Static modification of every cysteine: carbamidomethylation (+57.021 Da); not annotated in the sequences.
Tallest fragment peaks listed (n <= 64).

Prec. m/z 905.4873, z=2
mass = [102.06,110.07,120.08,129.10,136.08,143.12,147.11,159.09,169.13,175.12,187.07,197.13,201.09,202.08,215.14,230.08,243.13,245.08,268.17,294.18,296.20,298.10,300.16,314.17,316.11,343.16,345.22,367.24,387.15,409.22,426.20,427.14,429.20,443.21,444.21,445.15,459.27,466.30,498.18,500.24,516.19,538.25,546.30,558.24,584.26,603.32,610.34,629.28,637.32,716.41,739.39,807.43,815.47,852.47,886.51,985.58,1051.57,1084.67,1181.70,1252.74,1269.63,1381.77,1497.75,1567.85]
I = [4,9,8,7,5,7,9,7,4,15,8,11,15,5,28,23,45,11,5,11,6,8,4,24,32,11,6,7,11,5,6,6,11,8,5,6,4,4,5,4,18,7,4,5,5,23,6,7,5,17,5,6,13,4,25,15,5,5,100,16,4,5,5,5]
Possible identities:
1) IEADEAPVVAVLGSGGGLR 99%
Modifications: none
Bonds covered: 14 of 18
Protein: Cytosolic phospholipase A2 gamma (PLA2G4C, Q9UP65)
Residues: 36-54
Order not shown by the fragments: I1-E2, P7-V8, G17-L18
Assigned peaks:
- imm. E, 102.06
- internal PV-CO, 169.13
- y1, 175.12
- internal AD, 187.07
- internal PV, 197.13
- internal EA, 201.09
- internal GSG, 202.08
- a2, 215.14
- b2, 243.13
- internal DE, 245.08
- internal APV, 268.17
- internal PVV, 296.20
- internal EAD-H2O, 298.10
- b3, 314.17
- internal EAD, 316.11
- y3, 345.22
- internal APVV, 367.24
- internal ADEA, 387.15
- b4, 429.20
- internal EADE, 445.15
- y5, 459.27
- internal PVVAV, 466.30
- y6, 546.30
- b5, 558.24
- y7, 603.32
- b6, 629.28
- y8, 716.41
- y9, 815.47
- y10, 886.51
- y11, 985.58
- y13, 1181.70
- y14, 1252.74
- y15, 1381.77
- y17, 1567.85

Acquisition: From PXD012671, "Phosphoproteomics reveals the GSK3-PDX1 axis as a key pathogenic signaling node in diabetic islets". Species in the dataset: Homo sapiens and Mus musculus. Experimental condition: material: pancreatic islets. Proteins were cut into peptides with trypsin. The spectra come from Q Exactive, and fragmentation was by HCD.